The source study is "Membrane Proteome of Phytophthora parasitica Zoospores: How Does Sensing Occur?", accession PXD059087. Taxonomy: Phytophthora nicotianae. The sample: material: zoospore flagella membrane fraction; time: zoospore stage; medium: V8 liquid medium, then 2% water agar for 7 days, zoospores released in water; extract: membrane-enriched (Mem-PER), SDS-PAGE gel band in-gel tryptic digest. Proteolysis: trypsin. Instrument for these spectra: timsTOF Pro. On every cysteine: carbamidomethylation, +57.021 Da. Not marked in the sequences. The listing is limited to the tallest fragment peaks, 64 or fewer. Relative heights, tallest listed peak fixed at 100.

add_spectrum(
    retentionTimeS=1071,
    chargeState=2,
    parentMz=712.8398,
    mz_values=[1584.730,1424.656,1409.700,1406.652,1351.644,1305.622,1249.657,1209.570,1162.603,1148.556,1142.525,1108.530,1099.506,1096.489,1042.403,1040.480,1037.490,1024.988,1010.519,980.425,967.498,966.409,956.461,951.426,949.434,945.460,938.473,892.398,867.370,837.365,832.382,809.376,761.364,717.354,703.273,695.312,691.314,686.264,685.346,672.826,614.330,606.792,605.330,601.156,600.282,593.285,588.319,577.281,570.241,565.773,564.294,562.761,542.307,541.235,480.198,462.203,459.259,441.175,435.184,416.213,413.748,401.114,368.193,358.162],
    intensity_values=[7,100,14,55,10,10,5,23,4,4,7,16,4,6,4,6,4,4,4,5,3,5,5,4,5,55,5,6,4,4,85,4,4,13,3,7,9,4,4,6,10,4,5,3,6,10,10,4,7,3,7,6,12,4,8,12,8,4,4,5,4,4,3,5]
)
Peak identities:
y4	459.259
y5	588.319
y6	717.354
y7	832.382
y8	945.460
y9	1108.530
y10	1209.570
b5	593.285
b7	837.365
b8	966.409
y11-H2O	1305.622
b4-H2O	462.203
int IDE	358.162
Candidates, best first: {"TNTYIDEEGNLR": "99%"}
Chemical formula: C59H93N17O24
Precursor error: +5.0 ppm
Share of listed intensity explained: 38%
Backbone bonds with an ion: 7 of 11
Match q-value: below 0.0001
Measured neutral mass: 1423.665 Da
Stretches of unproven order: T1-N2, G9-R12